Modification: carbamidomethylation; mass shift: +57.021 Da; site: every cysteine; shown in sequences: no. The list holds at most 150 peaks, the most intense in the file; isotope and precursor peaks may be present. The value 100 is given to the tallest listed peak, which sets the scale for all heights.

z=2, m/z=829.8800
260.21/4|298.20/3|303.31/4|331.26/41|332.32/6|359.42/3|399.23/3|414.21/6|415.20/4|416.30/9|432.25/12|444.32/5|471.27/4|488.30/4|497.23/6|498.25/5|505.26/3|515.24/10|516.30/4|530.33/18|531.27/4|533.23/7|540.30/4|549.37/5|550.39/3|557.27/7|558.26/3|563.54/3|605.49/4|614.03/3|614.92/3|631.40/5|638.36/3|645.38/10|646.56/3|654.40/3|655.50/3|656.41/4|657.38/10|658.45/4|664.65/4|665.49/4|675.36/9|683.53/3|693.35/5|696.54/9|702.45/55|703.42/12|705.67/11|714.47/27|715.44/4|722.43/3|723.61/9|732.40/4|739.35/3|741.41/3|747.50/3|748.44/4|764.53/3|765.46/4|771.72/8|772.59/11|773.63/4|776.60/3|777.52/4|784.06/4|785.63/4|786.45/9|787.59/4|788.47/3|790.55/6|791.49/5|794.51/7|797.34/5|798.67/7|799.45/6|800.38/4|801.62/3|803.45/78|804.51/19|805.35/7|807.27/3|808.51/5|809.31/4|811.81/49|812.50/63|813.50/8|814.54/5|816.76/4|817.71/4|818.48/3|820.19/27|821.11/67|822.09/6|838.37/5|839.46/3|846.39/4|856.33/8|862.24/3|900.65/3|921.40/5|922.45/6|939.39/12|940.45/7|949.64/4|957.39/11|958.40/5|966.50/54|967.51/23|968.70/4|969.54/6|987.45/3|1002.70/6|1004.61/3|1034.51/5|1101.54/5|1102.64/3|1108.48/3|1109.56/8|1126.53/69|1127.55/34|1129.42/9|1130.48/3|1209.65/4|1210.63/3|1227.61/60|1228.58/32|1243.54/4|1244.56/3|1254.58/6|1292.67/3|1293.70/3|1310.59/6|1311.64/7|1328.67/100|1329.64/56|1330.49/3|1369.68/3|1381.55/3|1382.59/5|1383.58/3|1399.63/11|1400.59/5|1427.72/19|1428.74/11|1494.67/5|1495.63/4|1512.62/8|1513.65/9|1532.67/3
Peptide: CAVTTCYTGDNGVLK
P(correct): 99%
Molecular formula: C68H111N19O25S2
Calculated monoisotopic mass: 1657.7440 Da
Precursor mass error: +0.9 ppm
Cleavages seen: 13 of 14
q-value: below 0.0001
Observed mass: 1657.745 Da
Residues whose order the peaks leave open: C1-A2
Fragment ions: 260.21 [y2]; 359.42 [y3]; 416.30 [y4]; 530.33 [y5]; 645.38 [y6]; 702.45 [y7]; 803.45 [y8]; 966.50 [y9]; 1126.53 [y10]; 1227.61 [y11]; 1328.67 [y12]; 1427.72 [y13]; 714.47 [y13++]; 331.26 [b3]; 432.25 [b4]; 533.23 [b5]; 693.35 [b6]; 856.33 [b7]; 957.39 [b8]; 1129.42 [b10]; 1243.54 [b11]; 1399.63 [b13]; 1512.62 [b14]; 786.45 [y8-NH3]; 1109.56 [y10-NH3]; 1209.65 [y11-H2O]; 1311.64 [y12-NH3]; 414.21 [b4-H2O]; 515.24 [b5-H2O]; 675.36 [b6-H2O]; 838.37 [b7-H2O]; 939.39 [b8-H2O]; 1381.55 [b13-H2O]; 1382.59 [b13-NH3]; 1494.67 [b14-H2O]; 505.26 [a5]; 821.11 [precursor-H2O++]; 516.30 [b5-H2O M+1]; 531.27 [y5 M+1]; 646.56 [y6 M+1]; 703.42 [y7 M+1]; 787.59 [y8-NH3 M+1]; 804.51 [y8 M+1]; 839.46 [b7-H2O M+1]; 940.45 [b8-H2O M+1]; 958.40 [b8 M+1]; 967.51 [y9 M+1]; 1127.55 [y10 M+1]; 1130.48 [b10 M+1]; 1228.58 [y11 M+1]; 1244.56 [b11 M+1]; 1329.64 [y12 M+1]; 1383.58 [b13-NH3 M+1]; 1400.59 [b13 M+1]; 1428.74 [y13 M+1]; 1513.65 [b14 M+1]

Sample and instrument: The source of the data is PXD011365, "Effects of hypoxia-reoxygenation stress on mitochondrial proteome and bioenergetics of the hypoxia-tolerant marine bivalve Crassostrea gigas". Sample species: Magallana gigas. Sample conditions: material: gill mitochondria; extract: phosphoprotein-enriched mitochondrial proteins. enzyme=trypsin. The peptide ions were fragmented by CID. Low-resolution MS/MS; allow 0.5 m/z on fragment masses.